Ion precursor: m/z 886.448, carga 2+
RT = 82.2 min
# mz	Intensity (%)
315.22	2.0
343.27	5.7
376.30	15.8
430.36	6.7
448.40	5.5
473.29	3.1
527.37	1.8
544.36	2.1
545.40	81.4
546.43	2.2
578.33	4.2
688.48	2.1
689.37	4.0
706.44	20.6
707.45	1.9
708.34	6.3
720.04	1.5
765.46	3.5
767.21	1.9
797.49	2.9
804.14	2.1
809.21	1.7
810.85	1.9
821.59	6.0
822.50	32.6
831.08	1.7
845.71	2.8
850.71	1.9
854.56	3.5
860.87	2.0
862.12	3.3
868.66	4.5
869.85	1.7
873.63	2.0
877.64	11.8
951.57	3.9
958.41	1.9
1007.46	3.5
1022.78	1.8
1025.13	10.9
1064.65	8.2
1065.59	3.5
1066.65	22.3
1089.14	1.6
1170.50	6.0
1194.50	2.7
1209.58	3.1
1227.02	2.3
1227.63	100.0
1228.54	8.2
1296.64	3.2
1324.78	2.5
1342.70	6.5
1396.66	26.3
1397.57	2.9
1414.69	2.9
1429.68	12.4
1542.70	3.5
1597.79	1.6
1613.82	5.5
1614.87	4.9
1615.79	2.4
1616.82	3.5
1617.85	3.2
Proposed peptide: [TMT6plex]-ISN[Deamidated]YGWDQSDK[TMT6plex] 95%
Modifications: a TMT 6/10/11-plex tag on the N-terminus, deamidation on N3 and a TMT 6/10/11-plex tag on K11; Monoisotopic mass: 1770.8830 Da; Intensity explained: 75%; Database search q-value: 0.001; Organism: Homo sapiens; Precursor neutral mass: 1770.881 Da
Fragment assignments: {"315.22": "a1", "343.27": "b1", "376.30": "y1", "430.36": "b2", "473.29": "y2-18", "527.37": "b3-18", "545.40": "b3", "546.43": "b3 isotope", "578.33": "y3", "688.48": "y4-18", "689.37": "y4-17", "706.44": "y4", "707.45": "y4 isotope", "708.34": "b4", "765.46": "b5", "821.59": "y5", "877.64": "p-18(2+)", "951.57": "b6", "1007.46": "y6", "1064.65": "y7", "1065.59": "y7 isotope", "1066.65": "b7", "1194.50": "b8", "1209.58": "y8-18", "1227.63": "y8", "1228.54": "y8 isotope", "1324.78": "y9-18", "1342.70": "y9", "1396.66": "b10", "1397.57": "b10 isotope", "1429.68": "y10"}

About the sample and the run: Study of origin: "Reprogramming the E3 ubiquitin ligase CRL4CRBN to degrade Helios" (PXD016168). The material is from Homo sapiens. The sample: run type: fraction series; strain: Jurkat; material: cells; health: T-cell acute lymphoblastic leukemia cell line; time: 4 hours; tmt channels: vehicle (DMSO) x3, ALV1 1 µM, ALV2 1 µM; fraction: 10. Protease used: trypsin. For these measurements the instrument was Orbitrap Fusion Lumos and fragmentation was done by CID. Fragment masses are of low resolution, good to about 0.5 m/z.